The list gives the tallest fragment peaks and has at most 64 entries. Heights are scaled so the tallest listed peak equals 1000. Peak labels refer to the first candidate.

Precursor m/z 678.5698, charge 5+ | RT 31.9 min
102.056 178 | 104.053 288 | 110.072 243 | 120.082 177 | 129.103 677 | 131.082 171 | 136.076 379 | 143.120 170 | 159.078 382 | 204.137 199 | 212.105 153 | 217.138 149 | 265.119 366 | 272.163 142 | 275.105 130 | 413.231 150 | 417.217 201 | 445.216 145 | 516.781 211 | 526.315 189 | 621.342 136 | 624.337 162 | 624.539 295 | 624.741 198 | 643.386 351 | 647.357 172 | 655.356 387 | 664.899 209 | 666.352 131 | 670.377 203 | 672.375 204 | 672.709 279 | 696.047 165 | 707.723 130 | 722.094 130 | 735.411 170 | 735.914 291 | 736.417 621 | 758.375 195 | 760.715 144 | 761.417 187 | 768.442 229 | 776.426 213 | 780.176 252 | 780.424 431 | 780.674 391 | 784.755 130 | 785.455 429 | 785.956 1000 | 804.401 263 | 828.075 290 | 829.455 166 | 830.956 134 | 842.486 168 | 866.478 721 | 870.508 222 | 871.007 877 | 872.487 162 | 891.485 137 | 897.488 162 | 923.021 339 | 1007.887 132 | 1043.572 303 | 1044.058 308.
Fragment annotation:
413.231	y3+
526.315	y4+
655.356	y5+
768.442	y6+
897.488	y7+
1043.572	y20++
696.047	y20+++
624.337	y29^5
159.078	b2+
272.163	b3+
842.486	b16++
131.082	a2+
102.056	immonium E
110.072	immonium H
624.539	y29^5 isotope
624.741	y29^5 2nd isotope
Top hit: SALPNSEILIHQPLIGGHGLSGQATEIEIHTR
Reliability: highly likely
Modifications: none
Molecular formula: C148H242N44O47
Monoisotopic mass: 3387.7899 Da
Share of listed intensity explained: 21%
Bonds covered: 9 of 31
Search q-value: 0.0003
Species: Acididesulfobacillus acetoxydans

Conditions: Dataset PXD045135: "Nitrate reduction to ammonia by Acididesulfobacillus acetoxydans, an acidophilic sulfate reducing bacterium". Sample origin: Acididesulfobacillus acetoxydans. Experimental condition: strain: DSM 29876; material: cells; medium: anoxic basal medium with glycerol and yeast extract; time: mid-exponential phase; treatment: sulfate as electron acceptor (20 mM sulfate). The protease used was trypsin. The mass spectrometer used was Orbitrap Exploris 480, with HCD as the fragmentation method.